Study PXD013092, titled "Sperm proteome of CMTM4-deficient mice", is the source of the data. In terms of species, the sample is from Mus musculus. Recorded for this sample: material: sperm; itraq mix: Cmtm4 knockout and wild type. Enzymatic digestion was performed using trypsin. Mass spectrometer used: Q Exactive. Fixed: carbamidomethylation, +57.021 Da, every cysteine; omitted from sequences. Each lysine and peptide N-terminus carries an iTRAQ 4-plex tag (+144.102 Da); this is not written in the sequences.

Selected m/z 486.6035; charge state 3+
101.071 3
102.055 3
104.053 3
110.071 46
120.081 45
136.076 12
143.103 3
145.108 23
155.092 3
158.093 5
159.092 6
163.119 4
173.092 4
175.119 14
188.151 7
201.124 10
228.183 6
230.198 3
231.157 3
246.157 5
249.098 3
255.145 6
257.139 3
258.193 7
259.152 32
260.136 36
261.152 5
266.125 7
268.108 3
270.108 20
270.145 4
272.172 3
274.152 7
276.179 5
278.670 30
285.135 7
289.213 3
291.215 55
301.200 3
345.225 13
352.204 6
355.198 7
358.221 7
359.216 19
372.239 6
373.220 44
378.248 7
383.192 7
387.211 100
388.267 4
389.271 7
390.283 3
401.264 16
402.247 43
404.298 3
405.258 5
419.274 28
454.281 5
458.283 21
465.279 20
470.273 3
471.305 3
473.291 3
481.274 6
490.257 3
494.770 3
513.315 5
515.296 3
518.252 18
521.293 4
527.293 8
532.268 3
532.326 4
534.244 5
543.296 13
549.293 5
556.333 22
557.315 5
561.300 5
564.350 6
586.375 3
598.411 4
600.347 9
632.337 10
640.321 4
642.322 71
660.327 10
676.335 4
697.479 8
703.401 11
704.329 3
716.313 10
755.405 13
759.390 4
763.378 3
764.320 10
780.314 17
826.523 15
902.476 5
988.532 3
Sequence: DIPGDIFHQK - very strong
PTMs: only the fixed ones
Error: -2.1 ppm
Bond coverage: 9 of 9
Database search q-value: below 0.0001
Source protein: Glucose-6-phosphate 1-dehydrogenase 2 (G6pd2, P97324)
Protein positions: 375-384
Taxon: Mus musculus
Order not shown by the fragments: none
Labelled peaks: {"291.215": "y1", "419.274": "y2", "556.333": "y3", "278.670": "y3²⁺", "703.401": "y4", "352.204": "y4²⁺", "988.532": "y7", "494.770": "y7²⁺", "543.296": "y8²⁺", "260.136": "b1", "373.220": "b2", "470.273": "b3", "527.293": "b4", "642.322": "b5", "755.405": "b6", "902.476": "b7", "401.264": "y2-H2O", "402.247": "y2-NH3", "345.225": "a2", "257.139": "internal-FH-CO", "266.125": "internal-HQ", "270.108": "internal-PGD", "285.135": "internal-FH", "383.192": "internal-IPGD", "101.071": "imm Q", "110.071": "imm H", "120.081": "imm F", "145.108": "whole tag"}